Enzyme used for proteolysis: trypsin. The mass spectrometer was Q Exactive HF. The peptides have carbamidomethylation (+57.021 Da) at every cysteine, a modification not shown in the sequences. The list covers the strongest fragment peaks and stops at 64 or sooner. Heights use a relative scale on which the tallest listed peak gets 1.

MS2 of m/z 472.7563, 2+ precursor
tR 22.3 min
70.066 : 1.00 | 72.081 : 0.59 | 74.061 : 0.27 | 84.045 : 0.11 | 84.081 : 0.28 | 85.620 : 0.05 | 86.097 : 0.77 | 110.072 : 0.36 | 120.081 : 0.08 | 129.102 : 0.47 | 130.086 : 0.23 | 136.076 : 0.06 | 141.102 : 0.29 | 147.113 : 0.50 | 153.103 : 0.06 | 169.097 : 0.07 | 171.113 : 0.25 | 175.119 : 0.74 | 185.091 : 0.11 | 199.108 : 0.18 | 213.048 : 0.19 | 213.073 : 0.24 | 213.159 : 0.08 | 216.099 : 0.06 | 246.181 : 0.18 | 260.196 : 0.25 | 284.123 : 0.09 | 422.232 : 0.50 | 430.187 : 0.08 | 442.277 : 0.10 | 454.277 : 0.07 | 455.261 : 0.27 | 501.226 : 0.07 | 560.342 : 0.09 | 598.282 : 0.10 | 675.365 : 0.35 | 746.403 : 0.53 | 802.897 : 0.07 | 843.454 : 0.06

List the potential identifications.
{"TPAGKLDDK": 0.98}

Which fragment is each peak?
imm. P 70.066
imm. L/I 86.097
y7 746.403
y8++ 422.232
y1 147.113
y1-H2O 129.102
y6 675.365
internal PA-CO 141.102
imm. K-NH3 84.081
b5 455.261
a1 74.061
a2 171.113
y1-NH3 130.086
b2 199.108
internal PA 169.097
y8 843.454

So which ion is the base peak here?
The peak at m/z 70.066 is imm. P: the immonium ion of proline.

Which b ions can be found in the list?
b2 and b5.

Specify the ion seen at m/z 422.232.
Identity of m/z 422.232: y8++ - the last 8 residues (PAGKLDDK), charge 2+.